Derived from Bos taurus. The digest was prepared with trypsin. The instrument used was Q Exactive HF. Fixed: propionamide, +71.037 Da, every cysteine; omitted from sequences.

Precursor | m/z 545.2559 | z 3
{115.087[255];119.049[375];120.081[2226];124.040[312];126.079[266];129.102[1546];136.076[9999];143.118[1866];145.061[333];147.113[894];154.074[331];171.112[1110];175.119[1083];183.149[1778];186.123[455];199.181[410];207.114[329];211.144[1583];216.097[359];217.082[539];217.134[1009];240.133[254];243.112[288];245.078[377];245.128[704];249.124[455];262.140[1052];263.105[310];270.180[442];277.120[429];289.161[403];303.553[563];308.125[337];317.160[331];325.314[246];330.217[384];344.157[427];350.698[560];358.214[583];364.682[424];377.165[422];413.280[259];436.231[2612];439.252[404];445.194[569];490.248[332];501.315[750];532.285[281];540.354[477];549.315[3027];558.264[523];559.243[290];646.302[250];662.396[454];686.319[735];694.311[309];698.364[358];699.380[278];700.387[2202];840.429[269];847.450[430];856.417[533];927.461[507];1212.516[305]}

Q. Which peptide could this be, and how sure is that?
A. SGYEFDEGSIIFNR [high]

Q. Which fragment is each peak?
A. 120.081 [Imm-F], 136.076 [Imm-Y], 145.061 [b2], 175.119 [y1], 289.161 [y2], 308.125 [b3], 436.231 [y3], 532.285 [y4-NH3], 549.315 [y4], 662.396 [y5]

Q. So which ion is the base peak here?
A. The m/z 136.076 peak is Imm-Y, meaning the immonium ion of tyrosine.

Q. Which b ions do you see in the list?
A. b2 and b3.